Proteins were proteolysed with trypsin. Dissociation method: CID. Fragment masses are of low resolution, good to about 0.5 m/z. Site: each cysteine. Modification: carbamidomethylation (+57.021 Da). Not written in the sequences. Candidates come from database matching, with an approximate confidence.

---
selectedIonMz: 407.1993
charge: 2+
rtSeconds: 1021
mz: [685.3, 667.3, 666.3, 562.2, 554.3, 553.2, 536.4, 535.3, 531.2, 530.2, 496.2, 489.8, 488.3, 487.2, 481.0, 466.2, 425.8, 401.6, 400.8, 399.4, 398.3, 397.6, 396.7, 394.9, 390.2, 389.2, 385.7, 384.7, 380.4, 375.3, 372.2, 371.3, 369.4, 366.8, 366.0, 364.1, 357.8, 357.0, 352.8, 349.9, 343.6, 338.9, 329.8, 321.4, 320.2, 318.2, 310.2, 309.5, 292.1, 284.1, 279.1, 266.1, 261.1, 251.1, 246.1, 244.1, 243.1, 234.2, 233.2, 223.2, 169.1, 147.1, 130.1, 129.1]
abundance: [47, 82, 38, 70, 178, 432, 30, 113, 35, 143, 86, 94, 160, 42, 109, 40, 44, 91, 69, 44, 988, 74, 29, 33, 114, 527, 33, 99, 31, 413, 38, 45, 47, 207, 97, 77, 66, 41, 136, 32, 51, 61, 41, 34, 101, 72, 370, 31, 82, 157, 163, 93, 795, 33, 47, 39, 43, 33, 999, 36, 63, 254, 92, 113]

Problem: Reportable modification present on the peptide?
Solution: Yes, oxidation on M1.

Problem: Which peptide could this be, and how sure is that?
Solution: M[+15.9949]IGPDHK 99%

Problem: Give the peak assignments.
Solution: 147.1: y1 | 284.1: y2 | 496.2: y4 | 553.2: y5 | 666.3: y6 | 261.1: b2 | 318.2: b3 | 530.2: b5 | 667.3: b6 | 129.1: y1-H2O | 266.1: y2-H2O | 243.1: b2-H2O | 233.2: a2 | 398.3: p-H2O^2 | 531.2: b5 isotope | 554.3: y5 isotope

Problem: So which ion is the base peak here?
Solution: m/z: 233.2 | Ion: a2 | Description: the first 2 residues (MI), charge 1+, minus CO

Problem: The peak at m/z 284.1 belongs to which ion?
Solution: Ion: y2. m/z: 284.1. Corresponds to the last 2 residues (HK), charge 1+.

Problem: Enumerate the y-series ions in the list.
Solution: y1, y2, y4, y5 and y6.

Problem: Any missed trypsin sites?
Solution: None were missed.